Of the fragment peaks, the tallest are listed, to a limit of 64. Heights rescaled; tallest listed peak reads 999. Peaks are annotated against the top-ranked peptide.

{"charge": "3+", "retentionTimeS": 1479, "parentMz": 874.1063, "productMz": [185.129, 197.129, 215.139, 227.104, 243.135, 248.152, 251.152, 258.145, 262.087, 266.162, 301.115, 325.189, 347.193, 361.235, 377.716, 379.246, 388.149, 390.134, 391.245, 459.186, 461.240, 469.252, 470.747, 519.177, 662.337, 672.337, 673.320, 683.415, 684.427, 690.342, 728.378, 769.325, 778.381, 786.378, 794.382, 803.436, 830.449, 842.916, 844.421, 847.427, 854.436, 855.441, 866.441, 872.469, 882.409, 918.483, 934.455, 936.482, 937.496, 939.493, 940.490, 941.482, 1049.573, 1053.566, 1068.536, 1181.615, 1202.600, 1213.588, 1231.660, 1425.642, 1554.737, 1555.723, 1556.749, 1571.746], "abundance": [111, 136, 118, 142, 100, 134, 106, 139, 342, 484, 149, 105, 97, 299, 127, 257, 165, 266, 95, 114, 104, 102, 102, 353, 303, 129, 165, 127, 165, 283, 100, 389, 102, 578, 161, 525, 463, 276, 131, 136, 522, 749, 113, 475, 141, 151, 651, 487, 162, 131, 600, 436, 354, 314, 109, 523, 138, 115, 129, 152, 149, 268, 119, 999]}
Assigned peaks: 347.193 (y3 +AEK); 461.240 (y4 +N); 690.342 (y6 +QT); 803.436 (y7 +L); 940.490 (y8 +H); 470.747 (y8++); 1053.566 (y9 +I); 673.320 (y11++ +M[Dioxidation]E); 1571.746 (y13 +PE); 786.378 (y13++); 842.916 (y14++ +L); 266.162 (b2 +HK); 379.246 (b3 +L); 936.482 (b9); 1049.573 (b10 +L); 258.145 (y2-H2O); 672.337 (y6-H2O); 1554.737 (y13-NH3); 248.152 (b2-H2O); 361.235 (b3-H2O); 918.483 (b9-H2O); 185.129 (AL internal); 215.139 (EI-CO internal); 227.104 (PE internal); 243.135 (EI internal); 251.152 (IH internal); 301.115 (DGQ internal); 388.149 (SDGQ internal); 390.134 (PEM[Dioxidation] internal); 519.177 (PEM[Dioxidation]E internal); 769.325 (PEM[Dioxidation]EIH internal)
Top hit: HKLVSDGQALPEM[Dioxidation]EIHLQTNAEK
Confidence: 85%
Mods: dioxidation on M13
Calculated mass: 2619.2963 Da
Matched intensity: 53%
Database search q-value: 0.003
Taxon: Homo sapiens

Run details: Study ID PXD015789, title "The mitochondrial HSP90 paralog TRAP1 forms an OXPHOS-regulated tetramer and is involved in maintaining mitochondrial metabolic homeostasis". The specimen is from Homo sapiens. Conditions of this sample: strain: HEK293T; material: mitochondrial lysate pull-down; treatment: bait: TRAP1 E115A/R402A (low ATPase). Proteins were proteolysed with trypsin. Instrument used: Q Exactive. Fragmentation used: HCD.